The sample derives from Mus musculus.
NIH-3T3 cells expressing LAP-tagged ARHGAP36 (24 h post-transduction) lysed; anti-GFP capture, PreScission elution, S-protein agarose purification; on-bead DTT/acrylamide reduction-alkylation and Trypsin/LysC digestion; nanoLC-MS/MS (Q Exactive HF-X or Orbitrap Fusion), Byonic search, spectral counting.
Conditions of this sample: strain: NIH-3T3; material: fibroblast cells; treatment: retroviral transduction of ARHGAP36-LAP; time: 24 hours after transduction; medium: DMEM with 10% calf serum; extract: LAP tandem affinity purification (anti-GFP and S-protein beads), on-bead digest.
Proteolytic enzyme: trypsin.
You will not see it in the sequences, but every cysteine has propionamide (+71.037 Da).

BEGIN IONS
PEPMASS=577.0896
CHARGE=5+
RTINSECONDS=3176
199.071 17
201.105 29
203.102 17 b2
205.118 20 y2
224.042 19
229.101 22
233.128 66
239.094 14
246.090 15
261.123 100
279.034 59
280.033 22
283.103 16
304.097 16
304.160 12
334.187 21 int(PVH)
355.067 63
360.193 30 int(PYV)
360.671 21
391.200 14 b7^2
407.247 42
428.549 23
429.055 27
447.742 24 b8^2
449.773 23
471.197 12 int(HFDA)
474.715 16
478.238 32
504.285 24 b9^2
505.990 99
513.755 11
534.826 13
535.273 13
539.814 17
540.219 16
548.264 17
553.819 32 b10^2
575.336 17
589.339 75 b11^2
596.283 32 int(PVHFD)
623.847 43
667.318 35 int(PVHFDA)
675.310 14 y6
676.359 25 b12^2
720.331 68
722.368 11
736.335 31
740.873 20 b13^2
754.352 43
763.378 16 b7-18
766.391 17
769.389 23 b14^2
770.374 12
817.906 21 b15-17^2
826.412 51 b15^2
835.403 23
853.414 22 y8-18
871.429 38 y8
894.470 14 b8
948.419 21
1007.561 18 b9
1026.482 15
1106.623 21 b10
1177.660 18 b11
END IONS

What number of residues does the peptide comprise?
26 amino acid residues.

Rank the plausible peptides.
TTQANKHIIVACEGNPYVPVHFDASV, 99%

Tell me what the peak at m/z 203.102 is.
For m/z 203.102, the assignment is b2: the first 2 residues (TT), charge 1+.